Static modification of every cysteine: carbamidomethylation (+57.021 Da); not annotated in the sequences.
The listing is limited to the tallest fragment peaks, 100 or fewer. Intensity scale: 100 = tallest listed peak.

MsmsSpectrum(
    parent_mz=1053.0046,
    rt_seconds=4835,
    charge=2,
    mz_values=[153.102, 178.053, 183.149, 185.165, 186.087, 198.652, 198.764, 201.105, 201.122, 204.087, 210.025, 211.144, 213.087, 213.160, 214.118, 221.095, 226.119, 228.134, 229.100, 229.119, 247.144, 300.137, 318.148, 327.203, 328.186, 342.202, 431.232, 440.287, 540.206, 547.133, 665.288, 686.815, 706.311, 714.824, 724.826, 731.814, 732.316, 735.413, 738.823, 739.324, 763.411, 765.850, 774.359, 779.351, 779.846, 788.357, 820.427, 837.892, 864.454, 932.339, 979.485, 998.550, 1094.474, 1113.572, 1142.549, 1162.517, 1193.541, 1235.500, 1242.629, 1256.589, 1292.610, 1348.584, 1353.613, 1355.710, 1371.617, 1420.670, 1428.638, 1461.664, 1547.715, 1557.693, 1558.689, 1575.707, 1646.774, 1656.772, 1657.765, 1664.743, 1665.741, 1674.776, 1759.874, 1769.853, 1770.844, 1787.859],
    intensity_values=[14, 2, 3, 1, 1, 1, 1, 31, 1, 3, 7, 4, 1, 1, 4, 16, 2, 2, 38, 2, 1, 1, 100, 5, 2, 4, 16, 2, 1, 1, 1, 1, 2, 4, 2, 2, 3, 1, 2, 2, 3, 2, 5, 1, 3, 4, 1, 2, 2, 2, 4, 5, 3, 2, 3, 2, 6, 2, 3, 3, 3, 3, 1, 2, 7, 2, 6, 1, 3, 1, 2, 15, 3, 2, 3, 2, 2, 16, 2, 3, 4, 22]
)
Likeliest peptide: IDLVDEGAVVDDDLAENFR (0.90)
Modified residues: none; Precursor mass error: -0.7 ppm; Share of listed intensity explained: 5%; Bonds covered: 7 of 18; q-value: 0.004; Protein: Uncharacterized protein (PLOB_00049773, A0ABN8PZ73); Taxon: Porites lobata; Observed mass: 2103.995 Da
Fragment matches: y10+ (1193.541); b3+ (342.202); y9+ (1094.474); y11+ (1292.610); y15+ 13C (1665.741); b2+ (229.119); y13+ (1420.670); y15+ (1664.743); a2+ (201.122)

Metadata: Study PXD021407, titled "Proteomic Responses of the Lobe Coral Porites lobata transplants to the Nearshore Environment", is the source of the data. The specimen is from Porites lobata. Conditions of this sample: material: coral fragment; extract: host S9 post-mitochondrial protein fraction, tryptic digest. Proteolysis: trypsin. Fragmentation: HCD; instrument: Q Exactive.